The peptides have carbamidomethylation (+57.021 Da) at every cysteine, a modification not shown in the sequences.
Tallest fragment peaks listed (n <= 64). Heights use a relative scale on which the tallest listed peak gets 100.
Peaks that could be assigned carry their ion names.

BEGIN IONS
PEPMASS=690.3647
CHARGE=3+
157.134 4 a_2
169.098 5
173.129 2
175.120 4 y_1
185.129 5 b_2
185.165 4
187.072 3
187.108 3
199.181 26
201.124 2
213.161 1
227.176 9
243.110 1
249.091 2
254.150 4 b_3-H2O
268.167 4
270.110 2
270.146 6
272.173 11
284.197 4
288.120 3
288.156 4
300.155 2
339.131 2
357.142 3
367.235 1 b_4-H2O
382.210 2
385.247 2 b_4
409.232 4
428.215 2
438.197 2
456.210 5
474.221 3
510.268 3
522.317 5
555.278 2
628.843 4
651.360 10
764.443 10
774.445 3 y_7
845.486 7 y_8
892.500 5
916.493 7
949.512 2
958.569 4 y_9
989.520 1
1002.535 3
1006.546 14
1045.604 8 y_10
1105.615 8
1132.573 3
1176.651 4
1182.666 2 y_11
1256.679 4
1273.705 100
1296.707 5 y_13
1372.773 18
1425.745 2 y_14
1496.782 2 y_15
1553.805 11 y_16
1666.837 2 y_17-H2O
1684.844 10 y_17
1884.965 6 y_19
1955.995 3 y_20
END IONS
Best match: IASLMGAEGGHSIANSLATLR
Posterior probability: 0.99
Other candidates: none
Molecular formula: C87H149N27O29S | Monoisotopic mass: 2068.0735 Da | Precursor mass error: -0.6 ppm | Backbone bonds with an ion: 13 of 20 | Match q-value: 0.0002

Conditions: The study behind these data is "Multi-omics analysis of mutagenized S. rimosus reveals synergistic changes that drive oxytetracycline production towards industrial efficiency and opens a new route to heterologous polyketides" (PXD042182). Derived from Streptomyces rimosus subsp. rimosus. Enzyme used for proteolysis: trypsin. Instrument for these spectra: Q Exactive HF. Where isotope peaks gave a fragment's charge, it was converted to its singly charged m/z.